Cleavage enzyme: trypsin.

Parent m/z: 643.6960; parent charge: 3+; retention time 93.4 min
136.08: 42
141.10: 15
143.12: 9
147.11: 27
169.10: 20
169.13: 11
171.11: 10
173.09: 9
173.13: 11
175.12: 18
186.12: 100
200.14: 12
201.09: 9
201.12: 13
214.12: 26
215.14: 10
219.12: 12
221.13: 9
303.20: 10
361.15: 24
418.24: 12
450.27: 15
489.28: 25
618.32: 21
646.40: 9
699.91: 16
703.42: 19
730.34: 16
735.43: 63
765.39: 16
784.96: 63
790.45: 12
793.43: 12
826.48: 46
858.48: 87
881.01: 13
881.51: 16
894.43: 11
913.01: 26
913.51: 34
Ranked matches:
- NVM[Oxidation]VALREPSLGPVFGVK - 90%
Modifications: oxidation on M3; Error: +5.6 ppm; Bonds covered: 8 of 17; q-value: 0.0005; Observed mass: 1928.066 Da; Stretches of unproven order: N1-V2, L6-L11, G12-V14, G16-V17
Matched peaks:
ion	m/z
int(VA-CO)	143.12
y(1)	147.11
int(VA)	171.11
int(SL-CO)	173.13
a(2)	186.12
int(SL)	201.12
b(2)	214.12
y(3)	303.20
b(3)	361.15
y(4)	450.27
y(13)^2	699.91
y(7)	703.42
y(14)^2	735.43
y(15)^2	784.96
y(16)-CH4SO^2	826.48
y(16)^2	858.48
Probably co-isolated: SEFKLTTVEEFEAATAR, charge 3, m/z 643.66; its peaks: y(1) 175.12, y(4) 418.24, y(5) 489.28, y(6) 618.32, y(7) 765.39, y(8) 894.43